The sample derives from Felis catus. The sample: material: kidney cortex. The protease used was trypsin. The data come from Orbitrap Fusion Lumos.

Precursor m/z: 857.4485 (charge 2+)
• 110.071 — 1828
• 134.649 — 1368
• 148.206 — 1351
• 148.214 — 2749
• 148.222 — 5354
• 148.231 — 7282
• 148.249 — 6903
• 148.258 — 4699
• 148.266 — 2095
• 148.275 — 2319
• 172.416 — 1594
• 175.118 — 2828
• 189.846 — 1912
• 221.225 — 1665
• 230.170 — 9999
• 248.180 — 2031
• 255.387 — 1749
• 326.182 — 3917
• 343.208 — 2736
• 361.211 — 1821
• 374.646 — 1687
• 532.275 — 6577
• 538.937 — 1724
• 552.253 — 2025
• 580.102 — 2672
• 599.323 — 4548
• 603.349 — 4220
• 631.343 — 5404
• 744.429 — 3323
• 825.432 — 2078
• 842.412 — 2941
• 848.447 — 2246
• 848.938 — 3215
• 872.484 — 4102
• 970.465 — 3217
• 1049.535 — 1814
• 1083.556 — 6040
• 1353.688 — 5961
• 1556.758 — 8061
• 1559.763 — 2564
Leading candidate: (tmt)-MGNVLQGGEGQAPAR
Reliability: very strong
Molecular formula: C68[13C]4H121N22[15N]O23S
Calculated mass: 1712.8831 Da
Error: -0.4 ppm
Matched intensity: 52%
Backbone bonds with an ion: 8 of 14
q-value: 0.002
Species: Felis catus
Measured neutral mass: 1712.882 Da
Cleavage: one end was not made by the enzyme
Residues the ladder does not order: G2-N3, G7-E9, G10-A12, P13-A14
Fragment ions:
• 110.071 — 1828 <?>
• 134.649 — 1368 <?>
• 148.206 — 1351 <?>
• 148.214 — 2749 <?>
• 148.222 — 5354 <?>
• 148.231 — 7282 <?>
• 148.249 — 6903 <?>
• 148.258 — 4699 <?>
• 148.266 — 2095 <?>
• 148.275 — 2319 <?>
• 172.416 — 1594 <?>
• 175.118 — 2828 <y1>
• 189.846 — 1912 <?>
• 221.225 — 1665 <?>
• 230.170 — 9999 <cleaved tag>
• 248.180 — 2031 <?>
• 255.387 — 1749 <?>
• 326.182 — 3917 <y3-NH3>
• 343.208 — 2736 <y3>
• 361.211 — 1821 <b1>
• 374.646 — 1687 <?>
• 532.275 — 6577 <b3>
• 538.937 — 1724 <?>
• 552.253 — 2025 <?>
• 580.102 — 2672 <?>
• 599.323 — 4548 <y6>
• 603.349 — 4220 <a4>
• 631.343 — 5404 <b4>
• 744.429 — 3323 <b5>
• 825.432 — 2078 <?>
• 842.412 — 2941 <y9>
• 848.447 — 2246 <precursor-H2O++>
• 848.938 — 3215 <precursor-NH3++>
• 872.484 — 4102 <b6>
• 970.465 — 3217 <y10>
• 1049.535 — 1814 <?>
• 1083.556 — 6040 <y11>
• 1353.688 — 5961 <y14>
• 1556.758 — 8061 <?>
• 1559.763 — 2564 <?>